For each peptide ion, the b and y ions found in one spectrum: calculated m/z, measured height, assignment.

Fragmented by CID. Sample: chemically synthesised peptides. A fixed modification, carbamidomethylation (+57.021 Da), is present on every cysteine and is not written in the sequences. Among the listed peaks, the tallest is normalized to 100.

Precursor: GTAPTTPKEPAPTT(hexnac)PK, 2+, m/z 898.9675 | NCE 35
(327.166, 3) [b4]
(428.214, 4) [b5]
(526.275, 2) [b11^2+]
(529.262, 22) [b6]
(574.801, 8) [b12^2+]
(586.314, 1) [y9^2+]
(625.325, 3) [b13^2+]
(626.314, 2) [b7]
(634.840, 7) [y10^2+]
(649.340, 4) [y4]
(685.364, 9) [y11^2+]
(735.888, 1) [y12^2+]
(746.393, 28) [y5]
(754.409, 8) [b8]
(777.388, 9) [b14^2+]
(784.414, 100) [y13^2+]
(817.430, 4) [y6]
(819.933, 16) [y14^2+]
(825.915, 3) [b15^2+]
(870.457, 4) [y15^2+]
(883.452, 58) [b9]
(914.483, 33) [y7]
(980.505, 3) [b10]
(1043.526, 12) [y8]
(1051.542, 65) [b11]
(1148.595, 3) [b12]
(1171.620, 2) [y9]
(1249.642, 9) [b13]
(1268.673, 97) [y10]
(1369.721, 6) [y11]
(1470.769, 2) [y12]
(1553.769, 24) [b14]
(1567.821, 3) [y13]

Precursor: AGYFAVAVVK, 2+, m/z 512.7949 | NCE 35
(147.113, 1) [y1]
(246.181, 13) [y2]
(292.129, 24) [b3]
(293.700, 2) [y6^2+]
(345.250, 18) [y3]
(367.234, 3) [y7^2+]
(416.287, 28) [y4]
(439.198, 37) [b4]
(448.766, 100) [y8^2+]
(477.276, 15) [y9^2+]
(586.392, 73) [y6]
(609.303, 23) [b6]
(680.340, 17) [b7]
(733.461, 75) [y7]
(779.409, 21) [b8]
(878.477, 18) [b9]
(896.524, 13) [y8]
(953.545, 5) [y9]

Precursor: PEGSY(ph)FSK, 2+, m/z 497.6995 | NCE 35
(227.103, 23) [b2]
(234.145, 3) [y2]
(284.124, 3) [b3]
(312.625, 1) [y4^2+]
(371.156, 2) [b4]
(381.213, 3) [y3]
(384.652, 1) [y6^2+]
(449.173, 16) [y7^2+]
(614.186, 2) [b5]
(624.243, 4) [y4]
(711.275, 5) [y5]
(761.254, 6) [b6]
(768.296, 100) [y6]
(848.286, 5) [b7]
(897.339, 12) [y7]

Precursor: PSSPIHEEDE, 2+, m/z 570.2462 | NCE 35
(185.092, 15) [b2]
(263.087, 23) [y2]
(272.124, 12) [b3]
(310.164, 8) [b6^2+]
(329.619, 8) [y5^2+]
(369.177, 10) [b4]
(374.685, 8) [b7^2+]
(386.161, 54) [y6^2+]
(392.130, 8) [y3]
(434.688, 8) [y7^2+]
(439.206, 62) [b8^2+]
(478.204, 25) [y8^2+]
(482.261, 44) [b5]
(496.720, 100) [b9^2+]
(521.173, 60) [y4]
(521.720, 25) [y9^2+]
(619.320, 46) [b6]
(658.231, 62) [y5]
(748.362, 21) [b7]
(771.316, 10) [y6]
(868.368, 42) [y7]
(877.405, 23) [b8]
(955.400, 42) [y8]
(992.432, 19) [b9]
(1042.432, 15) [y9]

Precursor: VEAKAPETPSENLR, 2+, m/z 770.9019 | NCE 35
(229.118, 2) [b2]
(300.155, 4) [b3]
(402.246, 2) [y3]
(428.250, 12) [b4]
(473.235, 3) [y8^2+]
(499.287, 22) [b5]
(521.762, 1) [y9^2+]
(557.280, 3) [y10^2+]
(570.283, 1) [b11^2+]
(596.340, 2) [b6]
(618.321, 1) [y5]
(621.328, 7) [y11^2+]
(656.846, 42) [y12^2+]
(715.373, 11) [y6]
(721.368, 2) [y13^2+]
(725.383, 4) [b7]
(816.421, 6) [y7]
(826.430, 4) [b8]
(945.464, 2) [y8]
(1042.516, 100) [y9]
(1113.553, 30) [y10]
(1139.558, 2) [b11]
(1312.686, 1) [y12]
(1366.685, 1) [b13]

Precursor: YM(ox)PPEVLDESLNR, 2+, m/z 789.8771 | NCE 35
(311.106, 4) [b2]
(618.321, 2) [y5]
(634.828, 100) [y11^2+]
(733.348, 2) [y6]
(846.407, 2) [b7]
(1171.595, 2) [y10]
(1268.648, 25) [y11]

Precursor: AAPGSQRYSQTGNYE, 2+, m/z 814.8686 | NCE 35
(311.124, 1) [y2]
(583.236, 3) [y5]
(659.810, 4) [b13^2+]
(668.347, 5) [b7]
(741.342, 15) [b14^2+]
(743.831, 100) [y13^2+]
(779.350, 1) [y14^2+]
(798.326, 3) [y7]
(831.411, 3) [b8]
(918.443, 2) [b9]
(1046.501, 5) [b10]
(1147.549, 3) [b11]
(1204.571, 1) [b12]

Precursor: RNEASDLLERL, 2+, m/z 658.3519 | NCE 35
(271.151, 7) [b2]
(288.203, 12) [y2]
(400.194, 20) [b3]
(471.231, 2) [b4]
(523.280, 2) [y9^2+]
(530.330, 24) [y4]
(558.263, 5) [b5]
(592.805, 63) [b10^2+]
(643.414, 93) [y5]
(673.290, 100) [b6]
(758.441, 5) [y6]
(786.374, 17) [b7]
(845.473, 5) [y7]
(899.458, 20) [b8]
(916.510, 20) [y8]
(1028.501, 29) [b9]
(1045.552, 10) [y9]
(1159.595, 12) [y10]

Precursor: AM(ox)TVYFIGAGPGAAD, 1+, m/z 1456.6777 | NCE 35
(430.193, 5) [y5]
(487.215, 15) [y6]
(558.252, 6) [y7]
(582.259, 3) [b5]
(615.273, 55) [y8]
(728.357, 33) [y9]
(729.328, 8) [b6]
(842.412, 14) [b7]
(875.426, 30) [y10]
(899.433, 10) [b8]
(970.470, 56) [b9]
(1027.492, 51) [b10]
(1038.489, 38) [y11]
(1124.544, 5) [b11]
(1137.557, 6) [y12]
(1181.566, 8) [b12]
(1238.605, 2) [y13]
(1252.603, 88) [b13]
(1323.640, 100) [b14]
(1385.641, 1) [y14]

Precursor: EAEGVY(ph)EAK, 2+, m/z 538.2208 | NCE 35
(201.087, 1) [b2]
(218.150, 4) [y2]
(330.130, 2) [b3]
(347.193, 5) [y3]
(373.660, 5) [y6^2+]
(438.181, 26) [y7^2+]
(473.700, 2) [y8^2+]
(486.219, 4) [b5]
(590.222, 100) [y4]
(689.291, 7) [y5]
(746.312, 39) [y6]
(858.292, 3) [b7]
(875.355, 5) [y7]
(929.329, 1) [b8]

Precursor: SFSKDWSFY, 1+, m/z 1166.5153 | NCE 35
(450.235, 2) [b4]
(565.262, 17) [b5]
(751.341, 61) [b6]
(838.373, 34) [b7]
(845.383, 11) [y6]
(932.415, 29) [y7]
(985.441, 100) [b8]

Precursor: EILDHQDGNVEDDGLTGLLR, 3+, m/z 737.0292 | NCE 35
(229.658, 1) [y4^2+]
(243.134, 2) [b2]
(288.203, 8) [y2]
(356.218, 2) [b3]
(401.287, 7) [y3]
(426.198, 2) [b7^2+]
(454.709, 2) [b8^2+]
(458.309, 70) [y4]
(471.245, 3) [b4]
(480.261, 4) [y9^2+]
(511.731, 6) [b9^2+]
(544.783, 9) [y10^2+]
(559.356, 100) [y5]
(561.265, 40) [b10^2+]
(594.317, 13) [y11^2+]
(608.304, 9) [b5]
(625.786, 33) [b11^2+]
(651.338, 7) [y12^2+]
(672.440, 18) [y6]
(679.849, 7) [y13^2+]
(683.299, 27) [b12^2+]
(729.462, 35) [y7]
(769.324, 26) [b14^2+]
(801.392, 4) [y15^2+]
(825.866, 57) [b15^2+]
(844.489, 22) [y8]
(851.389, 4) [b7]
(869.921, 4) [y16^2+]
(876.390, 56) [b16^2+]
(904.900, 9) [b17^2+]
(908.411, 3) [b8]
(927.435, 5) [y17^2+]
(959.516, 46) [y9]
(961.442, 24) [b18^2+]
(983.977, 19) [y18^2+]
(1017.984, 13) [b19^2+]
(1022.454, 13) [b9]
(1040.519, 1) [y19^2+]
(1088.558, 39) [y10]
(1121.522, 13) [b10]
(1187.627, 3) [y11]
(1250.565, 2) [b11]